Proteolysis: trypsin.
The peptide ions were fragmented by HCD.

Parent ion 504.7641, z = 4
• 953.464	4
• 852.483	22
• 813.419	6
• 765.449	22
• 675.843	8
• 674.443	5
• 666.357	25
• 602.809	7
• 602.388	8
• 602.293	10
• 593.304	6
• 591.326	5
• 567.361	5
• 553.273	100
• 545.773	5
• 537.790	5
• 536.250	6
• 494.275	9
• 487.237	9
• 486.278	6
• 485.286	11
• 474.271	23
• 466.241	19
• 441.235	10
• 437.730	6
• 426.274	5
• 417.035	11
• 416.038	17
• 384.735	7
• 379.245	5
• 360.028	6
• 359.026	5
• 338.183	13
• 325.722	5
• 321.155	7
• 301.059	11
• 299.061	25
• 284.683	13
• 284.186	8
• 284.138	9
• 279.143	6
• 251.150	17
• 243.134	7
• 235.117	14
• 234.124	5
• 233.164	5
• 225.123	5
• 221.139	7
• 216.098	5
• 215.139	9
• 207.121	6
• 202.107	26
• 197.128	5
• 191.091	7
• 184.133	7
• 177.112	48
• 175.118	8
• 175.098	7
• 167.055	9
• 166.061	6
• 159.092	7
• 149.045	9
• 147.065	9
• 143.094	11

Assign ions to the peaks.
175.118 [y1 +R], 338.183 [y2 +Y], 466.241 [y3 +Q], 553.273 [y4 +S], 666.357 [y5 +L], 813.419 [y6 +F], 251.150 [b2 +IH], 379.245 [b3 +K], 591.326 [b5 +PD], 437.730 [b7(2+) +PW], 494.275 [b8(2+) +L], 537.790 [b9(2+) +S], 675.843 [b11(2+) +EF], 321.155 [y2-NH3], 536.250 [y4-NH3], 593.304 [b10-H2O(2+)], 159.092 [W immonium]

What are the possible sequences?
- IHKPDPWLSEFLSQYR [99%]

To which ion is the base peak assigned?
Assignment for m/z 553.273: y4, i.e. the last 4 residues (SQYR), charge 1+.

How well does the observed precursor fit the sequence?
Compared with the calculated m/z (504.7639), the error amounts to +0.4 ppm.